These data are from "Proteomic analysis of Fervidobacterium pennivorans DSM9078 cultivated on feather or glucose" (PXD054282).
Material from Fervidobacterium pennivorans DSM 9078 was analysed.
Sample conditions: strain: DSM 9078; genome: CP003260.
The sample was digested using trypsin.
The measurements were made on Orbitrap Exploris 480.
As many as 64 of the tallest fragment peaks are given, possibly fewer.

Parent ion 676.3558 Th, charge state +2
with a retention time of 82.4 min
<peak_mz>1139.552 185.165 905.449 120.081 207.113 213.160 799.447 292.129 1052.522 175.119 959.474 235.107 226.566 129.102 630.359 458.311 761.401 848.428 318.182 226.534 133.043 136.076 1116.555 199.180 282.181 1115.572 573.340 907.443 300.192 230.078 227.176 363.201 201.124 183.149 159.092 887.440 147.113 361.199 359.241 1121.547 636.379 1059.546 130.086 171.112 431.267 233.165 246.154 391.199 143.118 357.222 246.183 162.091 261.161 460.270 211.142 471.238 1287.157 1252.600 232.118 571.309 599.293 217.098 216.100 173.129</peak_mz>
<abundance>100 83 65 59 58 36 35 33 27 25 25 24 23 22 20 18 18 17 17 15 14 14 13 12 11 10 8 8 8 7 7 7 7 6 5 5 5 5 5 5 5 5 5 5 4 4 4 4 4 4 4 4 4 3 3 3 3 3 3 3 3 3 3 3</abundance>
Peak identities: y11+ at 1139.552, a2+ at 185.165, y9+ at 905.449, immonium F at 120.081, internal-SF-CO at 207.113, b2+ at 213.160, internal-SFG at 292.129, y10+ at 1052.522, y1+ at 175.119, internal-SF at 235.107, y6+ at 630.359, y4+ at 458.311, y7+ at 761.401, y8+ at 848.428, b3-H2O+ at 282.181, y5+ at 573.340, b3+ at 300.192, internal-IS at 201.124, y9-H2O+ at 887.440, y3+ at 359.241, y11-H2O+ at 1121.547, y2+ at 246.154, internal-SF-H2O at 217.098, internal-IS-CO at 173.129
Matches:
1. VISFGSMGDVLAR	99%
Molecular formula: C59H98N16O18S
Cleavages seen: 11 of 12
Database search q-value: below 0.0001
Protein: ABC transporter periplasmic binding protein, thiB subfamily (Ferpe_0223, H9UA31)
Organism: Fervidobacterium pennivorans
Order taken from the database: V1-I2